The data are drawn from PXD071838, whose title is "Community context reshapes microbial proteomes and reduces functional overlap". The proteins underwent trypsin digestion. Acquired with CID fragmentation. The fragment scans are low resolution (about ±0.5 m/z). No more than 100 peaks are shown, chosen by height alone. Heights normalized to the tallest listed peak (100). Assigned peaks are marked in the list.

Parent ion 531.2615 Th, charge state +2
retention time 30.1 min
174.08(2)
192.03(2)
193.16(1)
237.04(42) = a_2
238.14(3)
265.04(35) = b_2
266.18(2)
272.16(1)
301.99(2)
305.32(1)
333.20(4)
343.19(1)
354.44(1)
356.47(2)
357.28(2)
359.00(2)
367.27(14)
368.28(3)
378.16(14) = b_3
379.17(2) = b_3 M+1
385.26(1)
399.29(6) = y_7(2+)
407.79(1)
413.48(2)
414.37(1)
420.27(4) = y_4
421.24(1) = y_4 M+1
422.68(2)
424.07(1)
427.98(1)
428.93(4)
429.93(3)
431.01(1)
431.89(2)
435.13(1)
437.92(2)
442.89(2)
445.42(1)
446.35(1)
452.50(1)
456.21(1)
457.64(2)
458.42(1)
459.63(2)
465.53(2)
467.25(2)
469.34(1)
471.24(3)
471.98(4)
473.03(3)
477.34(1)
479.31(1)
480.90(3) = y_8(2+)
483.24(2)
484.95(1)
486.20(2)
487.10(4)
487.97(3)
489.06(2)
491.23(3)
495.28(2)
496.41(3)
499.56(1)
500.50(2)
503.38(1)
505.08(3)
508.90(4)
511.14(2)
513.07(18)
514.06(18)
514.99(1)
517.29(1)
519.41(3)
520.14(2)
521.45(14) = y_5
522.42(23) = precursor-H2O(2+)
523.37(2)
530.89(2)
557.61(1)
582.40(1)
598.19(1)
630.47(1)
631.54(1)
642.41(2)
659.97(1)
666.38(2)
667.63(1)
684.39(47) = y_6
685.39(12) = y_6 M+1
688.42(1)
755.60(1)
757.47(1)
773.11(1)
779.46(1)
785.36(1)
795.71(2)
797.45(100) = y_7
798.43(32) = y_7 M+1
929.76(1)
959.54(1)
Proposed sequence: TYIYTN(deam)GTK - 0.99
PTMs: deamidation on N6; Formula: C48H72N10O17; Calculated monoisotopic mass: 1060.5077 Da; Precursor mass error: +0.7 ppm; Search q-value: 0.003; Organism: Butyrivibrio fibrisolvens; Precursor neutral mass: 1060.508 Da; Order not shown by the fragments: N6-K9